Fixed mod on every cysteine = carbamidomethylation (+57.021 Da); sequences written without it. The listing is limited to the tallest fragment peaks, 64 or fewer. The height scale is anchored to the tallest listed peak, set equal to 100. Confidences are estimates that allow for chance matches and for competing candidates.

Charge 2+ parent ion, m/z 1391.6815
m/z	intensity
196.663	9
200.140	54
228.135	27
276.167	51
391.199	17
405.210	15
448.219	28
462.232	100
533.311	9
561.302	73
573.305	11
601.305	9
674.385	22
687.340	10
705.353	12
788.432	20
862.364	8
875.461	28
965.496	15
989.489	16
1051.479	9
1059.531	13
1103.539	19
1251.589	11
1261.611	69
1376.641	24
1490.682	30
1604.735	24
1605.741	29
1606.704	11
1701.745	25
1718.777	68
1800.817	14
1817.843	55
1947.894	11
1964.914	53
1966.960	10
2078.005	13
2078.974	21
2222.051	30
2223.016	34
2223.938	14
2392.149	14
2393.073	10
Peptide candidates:
1. NIYGLGSLFVNNNDGTNNSNIVGETR [0.99]
Modifications: none
Theoretical neutral mass: 2781.3318 Da
Neutral mass: 2781.348 Da
Assigned peaks: {"276.167": "y2", "405.210": "y3", "462.232": "y4", "674.385": "y6", "788.432": "y7", "875.461": "y8", "989.489": "y9", "1103.539": "y10", "1261.611": "y12", "1376.641": "y13", "1490.682": "y14", "1604.735": "y15", "1718.777": "y16", "1817.843": "y17", "1964.914": "y18", "2078.005": "y19", "2392.149": "y23", "228.135": "b2", "391.199": "b3", "448.219": "b4", "561.302": "b5", "705.353": "b7", "2222.051": "b21", "1701.745": "y16-NH3", "1800.817": "y17-NH3", "1947.894": "y18-NH3", "601.305": "b6-NH3", "687.340": "b7-H2O", "200.140": "a2", "533.311": "a5", "1605.741": "y15+i"}

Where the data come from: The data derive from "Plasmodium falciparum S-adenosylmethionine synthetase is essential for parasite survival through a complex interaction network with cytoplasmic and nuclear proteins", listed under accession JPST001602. Proteolysis was carried out with trypsin. Fragmentation by HCD.